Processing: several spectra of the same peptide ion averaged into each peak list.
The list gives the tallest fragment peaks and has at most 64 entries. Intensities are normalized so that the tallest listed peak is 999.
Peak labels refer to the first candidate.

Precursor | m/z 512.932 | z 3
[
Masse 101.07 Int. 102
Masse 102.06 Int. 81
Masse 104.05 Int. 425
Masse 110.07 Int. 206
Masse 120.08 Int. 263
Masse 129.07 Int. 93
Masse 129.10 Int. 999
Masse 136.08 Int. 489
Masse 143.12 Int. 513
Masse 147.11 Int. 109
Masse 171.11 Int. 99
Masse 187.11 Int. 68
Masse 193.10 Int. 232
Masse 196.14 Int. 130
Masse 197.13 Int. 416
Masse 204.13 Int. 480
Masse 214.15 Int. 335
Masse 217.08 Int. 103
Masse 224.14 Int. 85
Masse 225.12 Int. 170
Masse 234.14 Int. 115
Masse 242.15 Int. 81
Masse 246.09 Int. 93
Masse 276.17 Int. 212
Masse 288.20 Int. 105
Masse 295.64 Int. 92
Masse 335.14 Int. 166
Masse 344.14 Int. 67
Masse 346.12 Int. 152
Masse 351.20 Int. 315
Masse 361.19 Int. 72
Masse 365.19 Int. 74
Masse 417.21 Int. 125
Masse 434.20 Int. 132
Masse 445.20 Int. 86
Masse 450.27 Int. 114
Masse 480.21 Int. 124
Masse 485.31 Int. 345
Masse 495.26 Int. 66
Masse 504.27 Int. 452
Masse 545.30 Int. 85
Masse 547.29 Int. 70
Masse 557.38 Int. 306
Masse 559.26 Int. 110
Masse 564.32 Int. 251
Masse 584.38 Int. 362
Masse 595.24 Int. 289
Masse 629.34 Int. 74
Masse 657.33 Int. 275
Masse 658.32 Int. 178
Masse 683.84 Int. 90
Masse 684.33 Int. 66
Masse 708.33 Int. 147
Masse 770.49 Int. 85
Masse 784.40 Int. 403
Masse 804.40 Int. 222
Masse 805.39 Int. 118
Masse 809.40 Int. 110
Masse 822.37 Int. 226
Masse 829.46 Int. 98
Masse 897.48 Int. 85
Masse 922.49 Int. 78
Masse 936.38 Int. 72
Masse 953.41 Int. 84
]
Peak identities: y1 (147.11); y4 (495.26); y6 (809.40); y7 (922.49); y11 2+ (683.84); b2 (171.11); y1-H2O (129.10); a2 (143.12); imm Q (101.07); imm E (102.06); imm H (110.07); y11 2+ isotope (684.33)
Match: GITDEVLWQHNPK
Confidence: 90%
PTMs: none
Monoisotopic mass: 1535.7732 Da
Share of listed intensity explained: 21%
Backbone bonds with an ion: 5 of 12
Another precursor seems to contribute: KTAALVMNIDDMSK, charge 3, m/z 512.93; its peaks: y2 (234.14); y3 (365.19); y4 (480.21); b5 (485.31); b6 (584.38); y5 (595.24); y6 (708.33); y7 (822.37); b8 (829.46); y8 (953.41)

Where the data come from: The sample was sourced from Escherichia coli. The data were collected using HCD fragmentation.